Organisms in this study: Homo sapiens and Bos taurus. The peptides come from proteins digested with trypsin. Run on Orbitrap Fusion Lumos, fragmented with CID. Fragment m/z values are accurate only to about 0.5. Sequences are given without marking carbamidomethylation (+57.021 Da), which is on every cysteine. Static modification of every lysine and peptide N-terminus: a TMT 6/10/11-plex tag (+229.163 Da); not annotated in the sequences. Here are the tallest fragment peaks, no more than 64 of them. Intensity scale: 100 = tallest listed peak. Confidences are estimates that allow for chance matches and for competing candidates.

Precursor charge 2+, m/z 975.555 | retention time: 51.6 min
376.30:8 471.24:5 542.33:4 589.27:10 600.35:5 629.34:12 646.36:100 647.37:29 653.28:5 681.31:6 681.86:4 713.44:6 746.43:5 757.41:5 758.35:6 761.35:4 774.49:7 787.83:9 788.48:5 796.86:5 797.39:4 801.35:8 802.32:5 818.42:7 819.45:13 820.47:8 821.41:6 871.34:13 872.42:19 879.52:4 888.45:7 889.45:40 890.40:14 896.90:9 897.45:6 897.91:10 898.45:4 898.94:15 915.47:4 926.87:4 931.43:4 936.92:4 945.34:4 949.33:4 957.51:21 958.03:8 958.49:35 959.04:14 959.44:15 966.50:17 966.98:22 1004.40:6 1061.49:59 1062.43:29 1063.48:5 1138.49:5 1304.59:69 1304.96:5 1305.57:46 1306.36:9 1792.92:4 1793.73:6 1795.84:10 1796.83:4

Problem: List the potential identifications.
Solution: {"MVEKDQDGGRK": 0.99}

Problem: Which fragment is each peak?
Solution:
376.30	y1
589.27	b3 or y3
629.34	y4-NH3
646.36	y4
647.37	y4 M+1
761.35	y5
787.83	b10++
871.34	y6-H2O
872.42	y6-NH3
889.45	y6
890.40	y6 M+1
966.50	precursor-H2O++
1004.40	y7
1061.49	b5
1062.43	b5 M+1
1304.59	b7

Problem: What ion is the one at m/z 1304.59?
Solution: The peak at m/z 1304.59 is b7: the first 7 residues (MVEKDQD), charge 1+.